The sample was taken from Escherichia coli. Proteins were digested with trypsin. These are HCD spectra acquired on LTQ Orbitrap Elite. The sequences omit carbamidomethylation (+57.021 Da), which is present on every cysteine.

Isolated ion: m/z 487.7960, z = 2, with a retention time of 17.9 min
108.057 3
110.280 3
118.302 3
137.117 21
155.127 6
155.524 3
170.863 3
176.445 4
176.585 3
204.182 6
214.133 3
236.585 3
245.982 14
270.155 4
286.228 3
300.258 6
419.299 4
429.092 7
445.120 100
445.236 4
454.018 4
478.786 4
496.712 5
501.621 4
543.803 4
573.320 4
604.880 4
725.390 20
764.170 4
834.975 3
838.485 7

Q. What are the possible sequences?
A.
1. K(+8.01)IEAALADK(+8.01) | 99%

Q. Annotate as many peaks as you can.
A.
y1-H2O: 137.117
y1: 155.127
y2: 270.155
precursor-H2O^2: 478.786
y7: 725.390
y8: 838.485

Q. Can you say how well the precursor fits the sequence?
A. A theoretical m/z of 487.7962 puts the error at -0.5 ppm.

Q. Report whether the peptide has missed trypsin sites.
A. The peptide contains none.

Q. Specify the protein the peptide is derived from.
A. Ribosome-recycling factor (frr, P0A807), residues 170 to 178.

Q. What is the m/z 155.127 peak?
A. m/z 155.127 is y1: the last residue (K), charge 1+.